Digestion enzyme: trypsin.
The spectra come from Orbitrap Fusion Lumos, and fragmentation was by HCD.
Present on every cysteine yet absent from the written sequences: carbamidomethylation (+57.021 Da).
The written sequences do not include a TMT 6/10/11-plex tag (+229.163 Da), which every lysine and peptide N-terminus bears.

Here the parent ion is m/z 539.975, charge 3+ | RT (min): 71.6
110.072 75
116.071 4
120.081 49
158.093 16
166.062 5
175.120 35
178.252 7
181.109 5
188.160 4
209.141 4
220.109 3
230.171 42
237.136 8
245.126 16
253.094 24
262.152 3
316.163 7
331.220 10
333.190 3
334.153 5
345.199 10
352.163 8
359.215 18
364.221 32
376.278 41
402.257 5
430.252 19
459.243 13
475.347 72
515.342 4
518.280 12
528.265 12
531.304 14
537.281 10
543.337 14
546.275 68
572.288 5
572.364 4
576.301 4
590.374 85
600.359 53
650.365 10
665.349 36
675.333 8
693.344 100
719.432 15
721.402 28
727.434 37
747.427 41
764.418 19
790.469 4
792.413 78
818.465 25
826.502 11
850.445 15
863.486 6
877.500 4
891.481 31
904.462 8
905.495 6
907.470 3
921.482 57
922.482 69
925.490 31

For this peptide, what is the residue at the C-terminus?
Lysine, i.e. K.

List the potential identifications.
DNSFVVHDVK
Chance of being right: 99%

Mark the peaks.
693.34 -> b4, 590.37 -> y3, 792.41 -> b5, 110.07 -> immonium H, 475.35 -> y2, 546.28 -> b3, 120.08 -> immonium F, 230.17 -> intact tag, 376.28 -> y1, 727.43 -> y4, 665.35 -> a4, 364.22 -> y4²⁺, 891.48 -> b6, 253.09 -> int HD, 764.42 -> a5, 459.24 -> b2, 518.28 -> a3, 528.27 -> b3-H2O, 826.50 -> y5, 345.20 -> b1, 352.16 -> int VHD, 675.33 -> b4-H2O, 237.14 -> int VH, 863.49 -> a6, 572.29 -> b8²⁺, 572.36 -> y3-H2O, 209.14 -> int VH-CO

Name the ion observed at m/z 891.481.
mz=891.481; ion=b6; description=the first 6 residues (DNSFVV), charge 1+

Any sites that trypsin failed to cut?
Zero missed sites.

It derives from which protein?
Putative septation protein SpoVG (spoVG, B8FY54), residues 26 to 35.

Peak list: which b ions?
b1, b2, b3, b4, b5, b6 and b8.